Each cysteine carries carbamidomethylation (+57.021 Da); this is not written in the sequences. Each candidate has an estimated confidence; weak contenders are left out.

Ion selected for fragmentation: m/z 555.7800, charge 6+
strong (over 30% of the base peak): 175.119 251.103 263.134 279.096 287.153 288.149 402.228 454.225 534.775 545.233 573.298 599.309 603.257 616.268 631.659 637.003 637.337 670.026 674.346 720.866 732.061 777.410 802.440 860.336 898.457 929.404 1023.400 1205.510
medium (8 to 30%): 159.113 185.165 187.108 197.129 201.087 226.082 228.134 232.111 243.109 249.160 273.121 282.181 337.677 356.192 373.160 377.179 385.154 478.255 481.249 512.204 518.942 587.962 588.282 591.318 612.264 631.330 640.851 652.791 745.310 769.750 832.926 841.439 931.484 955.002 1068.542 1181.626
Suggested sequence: RMPCAEDYLSVVLNQLCVLHEKTPVSDR, probability 0.99
PTMs: only the fixed ones; Calculated monoisotopic mass: 3328.6366 Da; Backbone bonds with an ion: 23 of 27; Measured neutral mass: 3328.636 Da; Stretches of unproven order: R1-M2, P3-C4, P24-V25, S26-D27
Identified fragments: int(SV-CO) (159.113), y1 (175.119), int(SV) (187.108), int(PV) (197.129), int(AE) (201.087), int(LN) (228.134), int(NQ) (243.109), int(DY-CO) (251.103), b4 2+ (273.121), int(DY) (279.096), y5 2+ (287.153), b2 (288.149), y6 2+ (337.677), int(LNQ) (356.192), b6 2+ (373.160), y3 (377.179), b8 2+ (512.204), y9 2+ (534.775), b4 (545.233), y5 (573.298), y10 2+ (591.318), y15 3+ (599.309), b10-H2O 2+ (603.257), b10 2+ (612.264), b5 (616.268), y16 3+ (637.003), y16 3+ iso1 (637.337), y11 2+ (640.851), b11-H2O 2+ (652.791), y17 3+ (670.026), y6 (674.346), y12 2+ (720.866), y19 3+ (732.061), b6 (745.310), y20 3+ (769.750), y13 2+ (777.410), y7 (802.440), y14-NH3 2+ (832.926), y14 2+ (841.439), b7 (860.336), y15 2+ (898.457), y8 (931.484), y16 2+ (955.002), b8 (1023.400), y9 (1068.542), y10 (1181.626), b10-H2O (1205.510)

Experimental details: Sample conditions: material: plasma. Proteolytic enzyme: trypsin. Fragmentation type: HCD.